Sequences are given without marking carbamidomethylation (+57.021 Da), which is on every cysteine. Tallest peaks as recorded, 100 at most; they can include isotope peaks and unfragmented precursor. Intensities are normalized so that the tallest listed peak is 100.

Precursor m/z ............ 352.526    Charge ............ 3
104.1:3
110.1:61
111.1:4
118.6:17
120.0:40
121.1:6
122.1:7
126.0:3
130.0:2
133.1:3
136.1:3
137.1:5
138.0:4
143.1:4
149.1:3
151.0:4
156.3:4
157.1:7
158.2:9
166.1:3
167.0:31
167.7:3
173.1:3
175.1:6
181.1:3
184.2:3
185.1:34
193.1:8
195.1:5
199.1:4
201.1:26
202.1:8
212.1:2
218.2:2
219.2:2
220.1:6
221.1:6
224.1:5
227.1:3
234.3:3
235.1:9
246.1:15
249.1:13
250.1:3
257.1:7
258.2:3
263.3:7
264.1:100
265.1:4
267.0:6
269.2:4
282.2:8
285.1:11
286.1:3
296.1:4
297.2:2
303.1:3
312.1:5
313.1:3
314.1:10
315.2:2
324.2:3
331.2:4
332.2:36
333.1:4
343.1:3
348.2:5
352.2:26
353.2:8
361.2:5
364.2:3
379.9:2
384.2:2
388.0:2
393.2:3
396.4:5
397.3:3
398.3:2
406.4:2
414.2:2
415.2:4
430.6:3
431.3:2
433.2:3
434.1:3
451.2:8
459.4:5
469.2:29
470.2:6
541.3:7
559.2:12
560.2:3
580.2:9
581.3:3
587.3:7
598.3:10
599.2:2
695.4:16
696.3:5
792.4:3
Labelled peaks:
185.1 → y(1)
332.2 → y(2)
469.2 → y(3)
235.1 → y(3) 2+
598.3 → y(4)
695.4 → y(5)
792.4 → y(6)
264.1 → b(2)
361.2 → b(3)
587.3 → b(5)
314.1 → y(2)-H2O
580.2 → y(4)-H2O
246.1 → b(2)-H2O
167.0 → y(1)-H2O or y(2) 2+
285.1 → b(5)-H2O 2+ or b(7)-H2O 3+
110.1 → immonium H
120.0 → immonium F
470.2 → y(3) isotope
581.3 → y(4)-H2O isotope
599.2 → y(4) isotope
696.3 → y(5) isotope
Peptide: R[+10.0083]PPPEHFR[+10.0083]
Certainty: 99%
PTMs: a heavy SILAC label on R1 and a heavy SILAC label on R8; Share of listed intensity explained: 53%; Bond coverage: 6 of 7; Protein: RNA-binding protein 12B (RBM12B, Q8IXT5); Taxon: Homo sapiens

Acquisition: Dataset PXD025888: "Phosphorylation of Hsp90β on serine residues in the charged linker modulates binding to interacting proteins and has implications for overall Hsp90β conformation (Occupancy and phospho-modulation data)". Material from Homo sapiens was analysed. Mass spectrometer: Orbitrap Fusion. Fragment m/z values are accurate only to about 0.5.